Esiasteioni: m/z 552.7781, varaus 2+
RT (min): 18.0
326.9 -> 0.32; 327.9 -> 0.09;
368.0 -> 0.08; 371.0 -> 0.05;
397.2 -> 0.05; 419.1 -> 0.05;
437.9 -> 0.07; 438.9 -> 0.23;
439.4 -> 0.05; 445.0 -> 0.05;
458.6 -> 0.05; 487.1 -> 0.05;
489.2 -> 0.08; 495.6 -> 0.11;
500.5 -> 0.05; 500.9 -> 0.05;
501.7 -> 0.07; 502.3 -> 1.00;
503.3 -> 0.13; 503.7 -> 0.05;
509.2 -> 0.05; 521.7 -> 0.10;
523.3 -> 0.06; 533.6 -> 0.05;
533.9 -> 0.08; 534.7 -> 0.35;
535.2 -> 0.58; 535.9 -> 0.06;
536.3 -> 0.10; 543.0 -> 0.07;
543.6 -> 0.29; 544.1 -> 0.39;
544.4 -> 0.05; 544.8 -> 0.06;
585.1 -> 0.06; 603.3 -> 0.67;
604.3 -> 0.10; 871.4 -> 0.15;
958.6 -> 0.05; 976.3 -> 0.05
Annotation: 603.3: y6, 437.9: y8²⁺, 502.3: b4, 871.4: b8, 958.6: b9, 489.2: y5-NH3, 544.1: p-H2O²⁺, 503.3: b4 isotope, 604.3: y6 isotope
Proposed sequence: VMRDPNGTSK
Conf.: 99%
Mods: none
Molecular formula: C44H77N15O16S
Monoisotopic mass: 1103.5393 Da
Precursor error: +2.1 ppm
Bonds covered: 4 of 9
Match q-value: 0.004
Protein: Polyadenylate-binding protein 2 (PAB2, P42731)
Protein positions: 349-358
Organism: Arabidopsis thaliana
Observed mass: 1103.542 Da
Order taken from the database: V1-M2, R3-D4, P5-T8

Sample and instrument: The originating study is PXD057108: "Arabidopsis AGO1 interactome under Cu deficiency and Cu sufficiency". The sample under study is from Arabidopsis thaliana. Seedlings grown 12 days on Cu-sufficient or Cu-deficient plates; TST-AGO1 complexes purified on Strep-Tactin XT; short SDS-PAGE, in-gel trypsin digestion, C18 desalting; nanoLC C18 60 min gradient, Orbitrap Fusion positive DDA Top50 with CID ion-trap MS/MS. Protease for the digest: trypsin. Mass spectrometer Orbitrap Fusion, fragmentation CID. Fragment masses are of low resolution, good to about 0.5 m/z.